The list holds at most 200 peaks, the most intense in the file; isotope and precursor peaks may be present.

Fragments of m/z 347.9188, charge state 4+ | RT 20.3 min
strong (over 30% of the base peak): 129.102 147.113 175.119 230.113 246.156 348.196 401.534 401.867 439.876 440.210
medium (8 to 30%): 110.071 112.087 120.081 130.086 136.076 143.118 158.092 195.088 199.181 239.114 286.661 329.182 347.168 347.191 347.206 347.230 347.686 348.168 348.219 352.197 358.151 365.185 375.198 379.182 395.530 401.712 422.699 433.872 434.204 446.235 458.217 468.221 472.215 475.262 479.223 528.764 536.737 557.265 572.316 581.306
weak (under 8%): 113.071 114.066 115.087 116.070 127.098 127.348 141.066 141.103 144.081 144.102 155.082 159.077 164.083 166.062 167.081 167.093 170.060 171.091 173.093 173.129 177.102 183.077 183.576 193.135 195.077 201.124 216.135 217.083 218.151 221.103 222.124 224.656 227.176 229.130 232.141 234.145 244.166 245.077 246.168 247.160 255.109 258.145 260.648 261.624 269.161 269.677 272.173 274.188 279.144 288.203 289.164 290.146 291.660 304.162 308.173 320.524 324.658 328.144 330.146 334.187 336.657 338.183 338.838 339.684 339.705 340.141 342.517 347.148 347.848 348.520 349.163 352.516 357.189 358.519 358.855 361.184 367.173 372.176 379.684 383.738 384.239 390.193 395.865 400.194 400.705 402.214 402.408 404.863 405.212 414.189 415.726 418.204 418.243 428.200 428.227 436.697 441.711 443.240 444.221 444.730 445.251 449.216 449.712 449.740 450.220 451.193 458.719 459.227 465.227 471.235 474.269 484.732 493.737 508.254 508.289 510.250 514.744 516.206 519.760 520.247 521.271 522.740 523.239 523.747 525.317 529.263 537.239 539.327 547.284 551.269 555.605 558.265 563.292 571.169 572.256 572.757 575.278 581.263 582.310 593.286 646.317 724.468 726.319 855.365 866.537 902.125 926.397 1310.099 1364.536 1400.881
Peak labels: 175.12 -> y1 +R, 246.16 -> y2 +A, 375.20 -> y3 +E, 446.24 -> y4 +A, 575.28 -> y5 +E, 646.32 -> y6 +A, 401.71 -> y7^2 +R, 459.23 -> y8^2 +D, 358.52 -> y9^3 +R, 401.53 -> y10^3 +E, 439.88 -> y11^3 +D, 472.22 -> b4, 372.18 -> b6^2 +DR, 572.26 -> b10^2, 158.09 -> y1-NH3, 229.13 -> y2-NH3, 357.19 -> y3-H2O, 428.23 -> y4-H2O, 557.27 -> y5-H2O, 528.76 -> y9-NH3^2, 593.29 -> y10-NH3^2, 726.32 -> b6-NH3, 926.40 -> b8-NH3, 159.08 -> a2, 444.22 -> a4, 516.21 -> int. DERD, 112.09 -> immonium R-NH3, 247.16 -> y2 iso1, 358.86 -> y9^3 iso1, 401.87 -> y10^3 iso1, 402.21 -> y7^2 iso1, 440.21 -> y11^3 iso1, 529.26 -> y9-NH3^2 iso1, 558.27 -> y5-H2O iso1, 572.76 -> b10^2 iso1
Best hit: ADERDRAEAEAR (prob. 0.99)
Chemical formula: C53H89N21O23; Calculated mass: 1387.6440 Da; Mass error: +1.5 ppm; Matched intensity: 34%; Taxon: Homo sapiens; Measured neutral mass: 1387.646 Da; Order not fixed by the main ion series: none

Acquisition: Sample species: Homo sapiens. Sample conditions: clinical group: histologically normal; time: adult; material: urinary bladder; extract: SDS-PAGE gel protein fractionation; method: gel fractionation, LTQ Orbitrap Elite; fraction: 19. Fragmented using HCD.